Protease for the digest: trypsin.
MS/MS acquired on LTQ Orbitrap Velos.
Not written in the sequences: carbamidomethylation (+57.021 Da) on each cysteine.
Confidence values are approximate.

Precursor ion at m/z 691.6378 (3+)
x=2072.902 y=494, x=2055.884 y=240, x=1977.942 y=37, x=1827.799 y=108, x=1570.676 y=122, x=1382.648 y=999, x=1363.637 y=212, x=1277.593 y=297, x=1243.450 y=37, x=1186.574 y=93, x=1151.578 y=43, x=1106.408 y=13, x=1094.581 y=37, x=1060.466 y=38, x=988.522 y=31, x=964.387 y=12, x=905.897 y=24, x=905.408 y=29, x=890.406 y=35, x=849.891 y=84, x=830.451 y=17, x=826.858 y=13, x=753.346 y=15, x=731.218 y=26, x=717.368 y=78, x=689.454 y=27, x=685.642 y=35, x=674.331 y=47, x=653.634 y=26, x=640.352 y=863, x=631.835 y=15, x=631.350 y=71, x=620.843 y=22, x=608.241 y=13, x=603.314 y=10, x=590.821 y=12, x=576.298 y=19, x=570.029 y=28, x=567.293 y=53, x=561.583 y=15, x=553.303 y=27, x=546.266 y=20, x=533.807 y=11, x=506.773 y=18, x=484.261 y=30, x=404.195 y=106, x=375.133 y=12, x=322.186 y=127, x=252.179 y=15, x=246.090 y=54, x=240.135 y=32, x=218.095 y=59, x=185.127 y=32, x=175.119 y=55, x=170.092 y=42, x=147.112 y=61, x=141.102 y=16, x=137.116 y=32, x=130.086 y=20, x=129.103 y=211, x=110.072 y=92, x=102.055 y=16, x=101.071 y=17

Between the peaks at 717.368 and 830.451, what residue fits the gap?
Peak-to-peak difference 113.083; matches leucine or isoleucine (L/I), residue mass 113.084.

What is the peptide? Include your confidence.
{"NMEKEDDEDHLGKQPCK": "99%"}

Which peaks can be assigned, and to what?
y1+ 147.112; y3+ 404.195; y6+ 717.368; y7+ 830.451; y8++ 484.261; y13+ 1570.676; y14++ 849.891; y15+ 1827.799; b2+ 246.090; b3+ 375.133; b10+ 1243.450; y1-H2O+ 129.103; y1-NH3+ 130.086; y15-H2O++ 905.408; y15-NH3++ 905.897; a2+ 218.095; p-H2O+++ 685.642; p+ 2072.902; immonium Q 101.071; immonium E 102.055; immonium H 110.072

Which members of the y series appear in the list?
y1, y3, y6, y7, y8, y13, y14 and y15.

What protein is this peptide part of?
Nucleolar GTP-binding protein 2 (GNL2, A0A8V0YQ98), residues 718 to 734.

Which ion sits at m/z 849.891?
Identity of m/z 849.891: y14++ - the last 14 residues (KEDDEDHLGKQPCK), charge 2+.